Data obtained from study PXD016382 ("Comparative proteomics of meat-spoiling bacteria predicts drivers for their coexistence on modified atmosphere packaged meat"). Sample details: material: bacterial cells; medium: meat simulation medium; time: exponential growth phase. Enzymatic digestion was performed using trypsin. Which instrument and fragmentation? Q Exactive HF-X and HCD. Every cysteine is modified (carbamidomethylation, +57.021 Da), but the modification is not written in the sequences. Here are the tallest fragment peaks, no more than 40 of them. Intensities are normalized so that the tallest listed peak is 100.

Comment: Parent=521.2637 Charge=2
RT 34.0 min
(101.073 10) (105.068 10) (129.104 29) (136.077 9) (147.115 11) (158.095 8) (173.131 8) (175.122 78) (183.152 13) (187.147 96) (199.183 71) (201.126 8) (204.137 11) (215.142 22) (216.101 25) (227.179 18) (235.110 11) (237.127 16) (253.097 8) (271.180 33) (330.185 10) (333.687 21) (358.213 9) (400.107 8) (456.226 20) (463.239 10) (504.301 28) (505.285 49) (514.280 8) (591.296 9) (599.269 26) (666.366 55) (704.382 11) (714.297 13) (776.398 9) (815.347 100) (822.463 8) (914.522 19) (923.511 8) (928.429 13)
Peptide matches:
#1 IITDCYTR	0.99
Modified residues: only the fixed ones
Elemental formula: C44H72N12O15S
Calculated mass: 1040.4961 Da
Mass error: +16.1 ppm
Cleavages seen: 5 of 7
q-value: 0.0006
Source protein: ATP-dependent zinc metalloprotease FtsH (ftsH, A0A1D2KGM4)
Residues: 570-577
Residues the ladder does not order: C5-T7
Peak assignments: imm Y at 136.077; y1-NH3 at 158.095; y1 at 175.122; a2 at 199.183; b2 at 227.179; y4 at 599.269; y5 at 714.297; y6 at 815.347; y7 at 928.429